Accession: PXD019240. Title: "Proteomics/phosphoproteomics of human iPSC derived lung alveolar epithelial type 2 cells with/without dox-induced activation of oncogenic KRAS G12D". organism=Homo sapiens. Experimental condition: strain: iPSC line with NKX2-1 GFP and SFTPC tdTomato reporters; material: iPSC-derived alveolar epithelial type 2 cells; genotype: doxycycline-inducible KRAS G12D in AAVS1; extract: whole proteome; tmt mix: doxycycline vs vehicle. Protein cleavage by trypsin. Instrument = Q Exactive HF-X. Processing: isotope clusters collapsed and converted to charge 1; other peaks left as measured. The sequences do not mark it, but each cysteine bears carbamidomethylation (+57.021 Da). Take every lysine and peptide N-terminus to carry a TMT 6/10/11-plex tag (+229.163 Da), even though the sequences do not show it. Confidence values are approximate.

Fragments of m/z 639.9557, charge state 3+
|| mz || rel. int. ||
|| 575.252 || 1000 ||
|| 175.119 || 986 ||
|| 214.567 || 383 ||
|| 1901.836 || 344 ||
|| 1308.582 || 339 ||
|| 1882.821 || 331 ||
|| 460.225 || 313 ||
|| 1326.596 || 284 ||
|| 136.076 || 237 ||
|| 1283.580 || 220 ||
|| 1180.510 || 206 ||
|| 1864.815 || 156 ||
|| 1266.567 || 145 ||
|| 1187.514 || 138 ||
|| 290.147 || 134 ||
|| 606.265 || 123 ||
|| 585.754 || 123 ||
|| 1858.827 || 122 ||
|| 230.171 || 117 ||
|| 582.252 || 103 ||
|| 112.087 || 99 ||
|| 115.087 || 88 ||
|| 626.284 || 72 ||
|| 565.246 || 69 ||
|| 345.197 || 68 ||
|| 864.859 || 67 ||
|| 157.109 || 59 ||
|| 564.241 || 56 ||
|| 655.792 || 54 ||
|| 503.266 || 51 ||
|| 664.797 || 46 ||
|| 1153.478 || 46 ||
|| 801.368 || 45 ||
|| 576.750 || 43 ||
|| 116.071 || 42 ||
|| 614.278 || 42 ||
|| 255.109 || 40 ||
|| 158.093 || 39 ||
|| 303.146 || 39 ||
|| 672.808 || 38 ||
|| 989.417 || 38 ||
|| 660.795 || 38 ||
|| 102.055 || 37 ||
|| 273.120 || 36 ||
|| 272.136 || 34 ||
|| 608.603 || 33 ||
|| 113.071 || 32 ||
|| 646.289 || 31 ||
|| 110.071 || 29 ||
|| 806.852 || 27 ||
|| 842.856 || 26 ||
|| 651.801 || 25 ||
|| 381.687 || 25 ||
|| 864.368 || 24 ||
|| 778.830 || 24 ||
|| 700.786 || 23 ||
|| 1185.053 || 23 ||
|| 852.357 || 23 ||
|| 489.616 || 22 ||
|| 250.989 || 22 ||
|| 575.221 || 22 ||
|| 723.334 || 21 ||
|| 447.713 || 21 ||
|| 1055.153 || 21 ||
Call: DDDYRGGGDRYEDR 99%
Chemical formula: C75[13C]4H117N24[15N]O31
Explained intensity: 51%
Bond coverage: 8 of 13
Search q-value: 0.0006
From protein: Eukaryotic translation initiation factor 4B (EIF4B, P23588)
Residues: 288-301
Observed mass: 1916.845 Da
Peak labels: 175.119: y1 +R | 290.147: y2 +D | 582.252: y4 +YE | 345.197: b1 +D | 460.225: b2 +D | 575.252: b3 +D | 447.713: b5²⁺ +YR | 1180.510: b9 | 157.109: y1-H2O | 158.093: y1-NH3 | 272.136: y2-H2O | 273.120: y2-NH3 | 564.241: y4-H2O | 1326.596: y11-NH3 | 778.830: y13-NH3²⁺ | 102.055: imm. E | 112.087: imm. R-NH3 | 136.076: imm. Y | 230.171: cleaved tag